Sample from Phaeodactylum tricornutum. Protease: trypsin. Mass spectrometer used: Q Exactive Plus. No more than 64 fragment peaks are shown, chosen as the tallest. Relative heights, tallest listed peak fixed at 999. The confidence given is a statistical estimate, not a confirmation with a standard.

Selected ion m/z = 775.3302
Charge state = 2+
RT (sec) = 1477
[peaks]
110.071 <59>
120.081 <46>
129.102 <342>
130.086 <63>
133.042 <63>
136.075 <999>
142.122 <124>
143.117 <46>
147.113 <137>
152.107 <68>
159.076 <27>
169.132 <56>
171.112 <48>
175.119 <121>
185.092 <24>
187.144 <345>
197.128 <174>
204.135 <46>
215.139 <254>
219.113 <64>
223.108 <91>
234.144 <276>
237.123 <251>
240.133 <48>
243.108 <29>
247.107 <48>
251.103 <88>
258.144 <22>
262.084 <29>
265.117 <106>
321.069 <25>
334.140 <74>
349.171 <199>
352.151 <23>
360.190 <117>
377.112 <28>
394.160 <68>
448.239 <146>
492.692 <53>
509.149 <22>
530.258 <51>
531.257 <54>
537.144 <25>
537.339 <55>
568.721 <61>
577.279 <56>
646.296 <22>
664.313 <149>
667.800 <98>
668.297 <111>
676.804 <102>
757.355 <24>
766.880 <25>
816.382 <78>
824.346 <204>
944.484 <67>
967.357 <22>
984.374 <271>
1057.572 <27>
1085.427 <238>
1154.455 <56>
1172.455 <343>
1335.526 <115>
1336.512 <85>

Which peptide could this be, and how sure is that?
LTYSTC[Carbamidomethyl]C[Carbamidomethyl]SEVDSK
Confidence in the match: 99%

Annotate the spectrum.
147.113 y1+, 234.144 y2+, 349.171 y3+, 448.239 y4+, 577.279 y5+, 664.313 y6+, 824.346 y7+, 984.374 y8+, 492.692 y8++, 1085.427 y9+, 1172.455 y10+, 1335.526 y11+, 215.139 b2+, 129.102 y1-H2O+, 130.086 y1-NH3+, 646.296 y6-H2O+, 967.357 y8-NH3+, 1154.455 y10-H2O+, 197.128 b2-H2O+, 360.190 b3-H2O+, 187.144 a2+, 223.108 internal YS-CO, 237.123 internal TY-CO, 247.107 internal TY-H2O, 251.103 internal YS, 262.084 internal TC[Carbamidomethyl], 265.117 internal TY, 321.069 internal C[Carbamidomethyl]C[Carbamidomethyl], 334.140 internal TYS-H2O, 352.151 internal TYS, 377.112 internal C[Carbamidomethyl]SE, 509.149 internal STC[Carbamidomethyl]C[Carbamidomethyl], 537.144 internal C[Carbamidomethyl]C[Carbamidomethyl]SE, 133.042 imm C(cam), 136.075 imm Y

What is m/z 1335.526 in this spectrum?
m/z 1335.526 is identified as y11+, representing the last 11 residues (YSTCCSEVDSK), charge 1+.